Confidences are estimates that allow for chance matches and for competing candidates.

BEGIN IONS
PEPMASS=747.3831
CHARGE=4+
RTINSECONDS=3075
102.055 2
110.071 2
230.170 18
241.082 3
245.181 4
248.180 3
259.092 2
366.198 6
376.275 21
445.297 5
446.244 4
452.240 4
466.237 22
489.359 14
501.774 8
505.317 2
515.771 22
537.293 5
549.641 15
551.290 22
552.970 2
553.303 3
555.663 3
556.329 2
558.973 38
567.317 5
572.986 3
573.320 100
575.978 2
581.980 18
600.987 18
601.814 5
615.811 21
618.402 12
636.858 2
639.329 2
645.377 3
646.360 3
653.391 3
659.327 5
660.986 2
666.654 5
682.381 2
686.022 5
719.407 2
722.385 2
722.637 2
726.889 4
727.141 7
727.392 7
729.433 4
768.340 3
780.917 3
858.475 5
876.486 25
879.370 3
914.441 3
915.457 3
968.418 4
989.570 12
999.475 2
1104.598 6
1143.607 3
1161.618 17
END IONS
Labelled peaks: immonium E = 102.055, tag ion = 230.170, internal EE-H2O = 241.082, y2^2 = 245.181, internal EE = 259.092, b4^2 = 366.198, y1 = 376.275, internal SK(+229.16) = 445.297, b2 = 446.244, b6^2 = 466.237, y2 = 489.359, b7^2 = 515.771, b8^2 = 551.290, b11^3 = 558.973, b9^2 = 615.811, y3 = 618.402, internal AESK(+229.16) = 645.377, b10^2 = 659.327, b14^3 = 666.654, y14^3 = 686.022, y4-H2O = 729.433, y5-H2O = 858.475, y5 = 876.486, b6-NH3 = 914.441, y6 = 989.570, b14^2 = 999.475, y7 = 1104.598, y8-H2O = 1143.607, y8 = 1161.618
Assignment: (+229.16)-SEERAEVAESK(+229.16)C(+47.98)GDLEEELK(+229.16)
How sure: fairly high
Competing matches: none
Precursor mass error: -0.8 ppm; Cleavages seen: 15 of 19; Organism: Mus musculus; Observed mass: 2985.503 Da

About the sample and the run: Derived from Mus musculus. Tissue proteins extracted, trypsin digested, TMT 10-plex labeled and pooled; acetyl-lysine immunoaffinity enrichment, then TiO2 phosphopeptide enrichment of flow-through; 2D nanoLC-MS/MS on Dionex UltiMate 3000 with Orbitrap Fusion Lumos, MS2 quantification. Sample conditions: strain: C57BL/6J; material: quadriceps muscle; extract: TiO2 phosphopeptide enrichment (acetyl-lysine flow-through); sex: male; mixed groups: young, aged, aged + Corylin, pooled reference. Proteolysis was carried out with trypsin. Instrument of acquisition: Orbitrap Fusion Lumos.